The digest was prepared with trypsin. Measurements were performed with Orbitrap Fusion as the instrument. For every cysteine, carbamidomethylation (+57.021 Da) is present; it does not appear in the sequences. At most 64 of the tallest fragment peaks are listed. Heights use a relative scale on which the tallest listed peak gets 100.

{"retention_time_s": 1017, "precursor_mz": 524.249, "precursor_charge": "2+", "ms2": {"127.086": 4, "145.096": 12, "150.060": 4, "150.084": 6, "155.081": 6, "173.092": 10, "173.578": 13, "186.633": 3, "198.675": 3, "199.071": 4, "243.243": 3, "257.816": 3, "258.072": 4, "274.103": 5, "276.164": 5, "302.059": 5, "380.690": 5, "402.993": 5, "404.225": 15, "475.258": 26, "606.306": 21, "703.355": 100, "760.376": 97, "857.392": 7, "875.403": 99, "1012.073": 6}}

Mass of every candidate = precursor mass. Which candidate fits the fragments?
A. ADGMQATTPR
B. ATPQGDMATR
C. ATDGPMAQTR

Option C.

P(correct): 99%
Ion assignments: 145.096 [a2] | 155.081 [b2-H2O] | 173.092 [b2] | 274.103 [internal TDG] | 276.164 [y2] | 380.690 [y7²⁺] | 404.225 [y3] | 475.258 [y4] | 606.306 [y5] | 703.355 [y6] | 760.376 [y7] | 857.392 [y8-H2O] | 875.403 [y8]